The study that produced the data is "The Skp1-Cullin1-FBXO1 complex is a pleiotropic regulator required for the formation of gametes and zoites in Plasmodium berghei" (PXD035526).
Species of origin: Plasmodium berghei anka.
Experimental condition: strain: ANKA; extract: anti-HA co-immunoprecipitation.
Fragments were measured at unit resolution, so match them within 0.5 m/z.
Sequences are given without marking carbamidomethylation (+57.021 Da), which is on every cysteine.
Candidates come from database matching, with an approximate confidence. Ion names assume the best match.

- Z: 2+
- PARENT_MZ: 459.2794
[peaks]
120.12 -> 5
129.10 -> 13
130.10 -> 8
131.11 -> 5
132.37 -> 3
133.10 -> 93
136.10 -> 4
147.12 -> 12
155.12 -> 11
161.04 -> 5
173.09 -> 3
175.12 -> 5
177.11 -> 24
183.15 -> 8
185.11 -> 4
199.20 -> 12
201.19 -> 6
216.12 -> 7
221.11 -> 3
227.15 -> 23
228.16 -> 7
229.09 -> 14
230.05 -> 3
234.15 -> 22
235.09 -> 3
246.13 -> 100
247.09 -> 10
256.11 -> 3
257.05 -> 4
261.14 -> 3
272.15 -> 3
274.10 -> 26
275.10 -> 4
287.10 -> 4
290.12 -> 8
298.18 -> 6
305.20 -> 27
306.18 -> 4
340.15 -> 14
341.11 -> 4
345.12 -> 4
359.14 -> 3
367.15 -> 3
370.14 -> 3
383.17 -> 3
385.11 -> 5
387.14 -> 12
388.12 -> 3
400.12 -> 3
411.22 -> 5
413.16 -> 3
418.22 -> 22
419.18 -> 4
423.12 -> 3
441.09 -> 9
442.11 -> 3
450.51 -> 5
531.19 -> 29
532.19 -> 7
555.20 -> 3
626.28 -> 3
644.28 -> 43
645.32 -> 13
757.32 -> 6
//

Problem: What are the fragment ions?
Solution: y1 (147.12), y2 (234.15), y3 (305.20), y4 (418.22), y5 (531.19), y6 (644.28), b2 (274.10), b3 (387.14), y1-18 (129.10), y2-18 (216.12), y3-18 (287.10), b2-18 (256.11), a1 (133.10), a2 (246.13), a3 (359.14), b3 isotope (388.12), y4 isotope (419.18), y5 isotope (532.19), y6 isotope (645.32)

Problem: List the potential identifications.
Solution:
1. CLILLASK (almost certain)

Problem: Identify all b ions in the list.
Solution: b2 and b3.

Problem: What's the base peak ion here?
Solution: The ion at m/z 246.13 is a2, corresponding to the first 2 residues (CL), charge 1+, minus CO.